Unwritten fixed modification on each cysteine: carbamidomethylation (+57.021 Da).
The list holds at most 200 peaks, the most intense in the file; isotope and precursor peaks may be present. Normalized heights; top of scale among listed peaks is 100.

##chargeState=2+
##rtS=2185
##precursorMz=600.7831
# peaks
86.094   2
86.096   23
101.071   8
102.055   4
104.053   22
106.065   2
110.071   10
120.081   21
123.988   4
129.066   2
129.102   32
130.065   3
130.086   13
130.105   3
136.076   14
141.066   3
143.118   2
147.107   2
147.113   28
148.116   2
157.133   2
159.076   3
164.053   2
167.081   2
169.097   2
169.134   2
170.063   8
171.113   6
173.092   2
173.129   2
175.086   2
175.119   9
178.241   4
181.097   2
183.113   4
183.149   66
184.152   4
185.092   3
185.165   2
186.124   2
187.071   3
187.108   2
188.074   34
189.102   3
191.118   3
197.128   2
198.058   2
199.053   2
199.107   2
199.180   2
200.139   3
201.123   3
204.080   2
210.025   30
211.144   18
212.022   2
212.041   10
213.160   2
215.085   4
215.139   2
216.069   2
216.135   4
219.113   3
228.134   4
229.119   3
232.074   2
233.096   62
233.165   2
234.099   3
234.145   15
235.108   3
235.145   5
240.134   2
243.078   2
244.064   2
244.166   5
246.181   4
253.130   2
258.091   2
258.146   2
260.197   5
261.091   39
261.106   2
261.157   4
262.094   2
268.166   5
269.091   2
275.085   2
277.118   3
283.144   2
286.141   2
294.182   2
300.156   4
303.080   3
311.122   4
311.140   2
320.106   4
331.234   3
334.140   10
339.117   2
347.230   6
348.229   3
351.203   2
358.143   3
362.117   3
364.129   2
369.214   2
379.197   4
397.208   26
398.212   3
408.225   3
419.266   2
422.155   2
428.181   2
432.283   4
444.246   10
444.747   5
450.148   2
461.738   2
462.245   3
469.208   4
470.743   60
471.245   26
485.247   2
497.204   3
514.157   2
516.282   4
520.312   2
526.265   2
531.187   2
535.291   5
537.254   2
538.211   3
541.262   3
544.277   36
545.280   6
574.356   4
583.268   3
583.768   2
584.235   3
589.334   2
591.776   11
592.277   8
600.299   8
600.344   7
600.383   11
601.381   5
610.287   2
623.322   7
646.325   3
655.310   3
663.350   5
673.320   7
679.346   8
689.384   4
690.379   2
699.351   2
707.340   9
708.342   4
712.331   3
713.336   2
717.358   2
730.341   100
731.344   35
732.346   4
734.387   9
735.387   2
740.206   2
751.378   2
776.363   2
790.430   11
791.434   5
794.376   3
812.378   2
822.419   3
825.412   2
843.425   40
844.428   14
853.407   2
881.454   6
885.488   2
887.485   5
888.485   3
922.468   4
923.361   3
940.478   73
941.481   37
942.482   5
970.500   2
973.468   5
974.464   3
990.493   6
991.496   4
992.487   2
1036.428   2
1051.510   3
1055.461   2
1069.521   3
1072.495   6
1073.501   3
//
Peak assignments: Imm-L/I 86.096 | Imm-E 102.055 | Imm-M 104.053 | Imm-F 120.081 | y1-H2O 129.102 | y1-NH3 130.086 | y1-H2O iso1 130.105 | Imm-Y 136.076 | IG-CO internal 143.118 | y1 147.113 | y1 iso1 148.116 | GE-CO internal 159.076 | IG internal 171.113 | PI-CO internal 183.149 | PI-CO internal iso1 184.152 | GE internal 187.071 | PI internal 211.144 | y2-H2O 216.135 | a2 233.096 | a2 iso1 234.099 | y2 234.145 | b2-H2O 243.078 | b2 261.091 | b2 iso1 262.094 | PIG internal 268.166 | EF internal 277.118 | FY-CO internal 283.144 | IGE internal 300.156 | FY internal 311.140 | GEF internal 334.140 | b3 358.143 | y3-H2O 379.197 | y3 397.208 | y3 iso1 398.212 | y8-H2O^2+ 461.738 | y8^2+ 470.743 | y8^2+ iso1 471.245 | GEFY internal 497.204 | y4-H2O 526.265 | y4 544.277 | y4 iso1 545.280 | prec-H2O^2+ 591.776 | prec-H2O^2+ iso1 592.277 | y5-H2O 655.310 | y5 673.320 | PIGEFY internal 707.340 | PIGEFY internal iso1 708.342 | y6-H2O 712.331 | y6-H2O iso1 713.336 | y6 730.341 | y6 iso1 731.344 | y6 iso2 732.346 | y7-H2O 825.412 | y7 843.425 | y7 iso1 844.428 | y8-H2O 922.468 | y8 940.478 | y8 iso1 941.481 | y8 iso2 942.482 | y9-H2O 1051.510 | y9 1069.521
Proposed sequence: MEPIGEFYSK (99%)
Calculated mass: 1199.5533 Da; Bond coverage: 9 of 9; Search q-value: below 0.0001

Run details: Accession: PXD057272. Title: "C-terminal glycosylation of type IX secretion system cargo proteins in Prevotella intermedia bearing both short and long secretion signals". Sample from Prevotella intermedia ATCC 25611 = DSM 20706. Peptides were produced with trypsin as the protease. Source instrument: Orbitrap Fusion Lumos.